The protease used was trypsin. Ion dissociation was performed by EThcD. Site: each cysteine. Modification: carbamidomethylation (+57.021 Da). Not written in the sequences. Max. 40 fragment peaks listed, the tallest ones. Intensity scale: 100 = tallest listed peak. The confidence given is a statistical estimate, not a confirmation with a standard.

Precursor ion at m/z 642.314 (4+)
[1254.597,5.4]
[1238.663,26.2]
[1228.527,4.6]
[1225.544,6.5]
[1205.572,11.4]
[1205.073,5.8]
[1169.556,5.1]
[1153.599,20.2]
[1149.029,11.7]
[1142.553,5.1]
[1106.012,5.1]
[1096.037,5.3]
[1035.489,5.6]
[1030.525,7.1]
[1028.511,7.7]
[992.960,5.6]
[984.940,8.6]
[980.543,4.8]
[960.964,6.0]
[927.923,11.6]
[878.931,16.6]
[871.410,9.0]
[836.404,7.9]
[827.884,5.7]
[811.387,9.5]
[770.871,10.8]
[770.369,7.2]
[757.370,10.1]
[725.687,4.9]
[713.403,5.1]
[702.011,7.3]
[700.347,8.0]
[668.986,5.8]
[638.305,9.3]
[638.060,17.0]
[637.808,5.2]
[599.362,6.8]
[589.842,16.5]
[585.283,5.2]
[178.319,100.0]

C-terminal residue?
Arginine [R].

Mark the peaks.
871.410 = y(16)(2+); 992.960 = y(18)(2+) +NE; 1205.572 = y(22)(2+); 811.387 = z(7); 770.369 = z(14)(2+); 827.884 = z(15)(2+) +D; 927.923 = z(17)(2+) +EA; 984.940 = z(18)(2+) +N; 1149.029 = z(21)(2+) +SIQ; 599.362 = c(5); 713.403 = c(6) +N; 1028.511 = c(9) +EAD; 1142.553 = c(10) +N; 700.347 = c(13)(2+) +GLS; 757.370 = c(14)(2+) +N; 878.931 = c(16)(2+) +DK; 1096.037 = c(20)(2+); 1169.556 = c(21)(2+) +M(ox); 1205.073 = c(22)(2+) +A; 637.808 = precursor-H2O(4+); 638.060 = precursor-NH3(4+); 638.305 = precursor-NH3(4+)+i; 770.871 = z(14)(2+)+i

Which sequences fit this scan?
RPSIQNEADNGLSNDKYTVAM(ox)AR - secure